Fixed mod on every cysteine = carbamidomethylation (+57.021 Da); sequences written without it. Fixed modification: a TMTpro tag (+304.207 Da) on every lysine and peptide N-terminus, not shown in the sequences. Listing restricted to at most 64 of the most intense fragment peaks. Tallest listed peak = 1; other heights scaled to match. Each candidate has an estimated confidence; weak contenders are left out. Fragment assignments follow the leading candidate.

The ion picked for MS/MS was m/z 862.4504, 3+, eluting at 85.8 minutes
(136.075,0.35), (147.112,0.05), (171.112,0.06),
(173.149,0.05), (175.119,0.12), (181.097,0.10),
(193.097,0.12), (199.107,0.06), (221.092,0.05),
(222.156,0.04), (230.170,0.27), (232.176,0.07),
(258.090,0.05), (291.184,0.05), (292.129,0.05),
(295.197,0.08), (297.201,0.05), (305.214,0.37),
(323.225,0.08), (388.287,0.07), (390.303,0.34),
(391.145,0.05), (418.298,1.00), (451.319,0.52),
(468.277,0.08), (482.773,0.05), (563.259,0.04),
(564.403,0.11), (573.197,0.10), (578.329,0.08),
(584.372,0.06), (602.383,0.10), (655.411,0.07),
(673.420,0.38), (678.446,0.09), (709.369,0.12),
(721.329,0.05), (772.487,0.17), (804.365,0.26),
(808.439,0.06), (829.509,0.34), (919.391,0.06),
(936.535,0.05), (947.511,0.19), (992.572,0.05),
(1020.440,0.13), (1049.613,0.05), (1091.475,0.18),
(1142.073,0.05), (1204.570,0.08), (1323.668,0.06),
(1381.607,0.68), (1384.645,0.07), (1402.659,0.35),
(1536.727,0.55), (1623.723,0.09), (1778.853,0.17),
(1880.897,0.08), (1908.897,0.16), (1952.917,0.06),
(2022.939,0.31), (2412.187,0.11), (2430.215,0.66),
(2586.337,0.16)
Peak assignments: 451.319 = y1 +K | 564.403 = y2 +I | 678.446 = y3 +N | 936.535 = y5 +EE | 1049.613 = y6 +L | 418.298 = b1 +L | 578.329 = b2 +C | 709.369 = b3 +M | 808.439 = b4 +V | 482.773 = b5++ +R | 1536.727 = b10 | 1778.853 = b12 +LE | 947.511 = b5-NH3 | 390.303 = a1 | 391.145 = int CMV | 573.197 = int PCEAD | 305.214 = intact tag
Sequences that fit: {"LCMVRPCEADLEENIK": 0.99}
Mods: only the fixed ones; Calculated monoisotopic mass: 2584.3308 Da; Precursor mass error: -0.6 ppm; Matched intensity: 37%; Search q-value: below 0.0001; Residues the ladder does not order: P6-D10

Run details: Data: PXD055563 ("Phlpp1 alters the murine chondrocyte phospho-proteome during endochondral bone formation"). Origin (species): Mus musculus. Sample details: material: chondrocytes; extract: total protein (unenriched); fraction: 05. The protease used was trypsin. Acquired on Orbitrap Fusion Lumos.